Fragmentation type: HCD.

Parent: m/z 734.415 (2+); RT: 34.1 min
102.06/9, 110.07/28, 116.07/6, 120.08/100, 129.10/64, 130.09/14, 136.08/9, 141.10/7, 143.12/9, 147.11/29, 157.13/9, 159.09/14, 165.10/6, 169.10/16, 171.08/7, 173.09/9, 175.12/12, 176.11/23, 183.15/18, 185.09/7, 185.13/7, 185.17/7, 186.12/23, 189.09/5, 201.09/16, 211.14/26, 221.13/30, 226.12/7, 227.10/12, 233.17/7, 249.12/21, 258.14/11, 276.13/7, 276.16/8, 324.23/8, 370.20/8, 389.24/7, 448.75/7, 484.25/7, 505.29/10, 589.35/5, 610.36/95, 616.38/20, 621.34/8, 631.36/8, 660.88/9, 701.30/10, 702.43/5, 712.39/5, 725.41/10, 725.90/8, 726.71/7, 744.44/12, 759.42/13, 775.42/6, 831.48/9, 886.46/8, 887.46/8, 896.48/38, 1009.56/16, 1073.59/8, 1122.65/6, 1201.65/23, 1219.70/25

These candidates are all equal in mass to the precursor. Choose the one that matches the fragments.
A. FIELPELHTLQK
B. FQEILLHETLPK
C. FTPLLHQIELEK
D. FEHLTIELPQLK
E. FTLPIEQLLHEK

Answer: C
Count the b and y ions that match: 2 for A, 4 for B, 14 for C, 2 for D and 10 for E.

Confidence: almost certain
Peaks accounted for: 120.08 [immonium F], 610.36 [y10++], 129.10 [y1-H2O+], 896.48 [y7+], 221.13 [a2+], 147.11 [y1+], 110.07 [immonium H], 211.14 [int PL], 1219.70 [y10+], 249.12 [b2+], 183.15 [int PL-CO], 1009.56 [y8+], 130.09 [y1-NH3+], 759.42 [y6+], 258.14 [y2-H2O+], 725.41 [prec-H2O++], 505.29 [y8++], 660.88 [y11++], 102.06 [immonium E], 631.36 [y5+], 725.90 [prec-NH3++], 324.23 [int PLL], 276.16 [y2+], 448.75 [y7++], 389.24 [y3+], 1122.65 [y9+], 702.43 [int PLLHQI], 589.35 [int PLLHQ]